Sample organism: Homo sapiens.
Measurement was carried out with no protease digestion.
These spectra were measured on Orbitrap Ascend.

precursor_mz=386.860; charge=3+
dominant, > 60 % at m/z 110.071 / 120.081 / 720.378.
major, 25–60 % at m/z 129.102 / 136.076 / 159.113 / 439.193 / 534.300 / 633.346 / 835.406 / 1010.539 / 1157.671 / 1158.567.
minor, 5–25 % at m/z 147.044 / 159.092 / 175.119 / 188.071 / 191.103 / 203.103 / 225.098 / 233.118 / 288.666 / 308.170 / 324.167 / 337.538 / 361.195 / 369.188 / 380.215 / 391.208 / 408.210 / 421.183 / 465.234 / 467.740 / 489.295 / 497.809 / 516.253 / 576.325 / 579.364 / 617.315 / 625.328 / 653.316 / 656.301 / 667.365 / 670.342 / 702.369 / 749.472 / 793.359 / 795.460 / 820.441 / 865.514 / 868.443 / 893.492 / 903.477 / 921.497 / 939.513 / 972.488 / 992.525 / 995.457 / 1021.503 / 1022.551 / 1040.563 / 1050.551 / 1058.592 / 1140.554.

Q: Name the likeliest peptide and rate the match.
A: HSVDSGSKRW 0.99

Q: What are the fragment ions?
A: y2 +RW 361.195, y3 +K 489.295, y4 +S 576.325, y4 2+ 288.666, y5 +G 633.346, y6 +S 720.378, y7 +D 835.406, y8 2+ +V 467.740, y9 +S 1021.503, b2 +HS 225.098, b3 +V 324.167, b4 +D 439.193, y5-H2O 2+ 308.170, y6-H2O 702.369, b4-H2O 421.183, p 1158.567, Imm-H 110.071, Imm-W 159.092

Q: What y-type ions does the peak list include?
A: y2, y3, y4, y5, y6, y7, y8 and y9.

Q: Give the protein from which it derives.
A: Leucine-rich repeat and calponin homology domain-containing protein 4 (LRCH4, O75427), residues 303 to 312.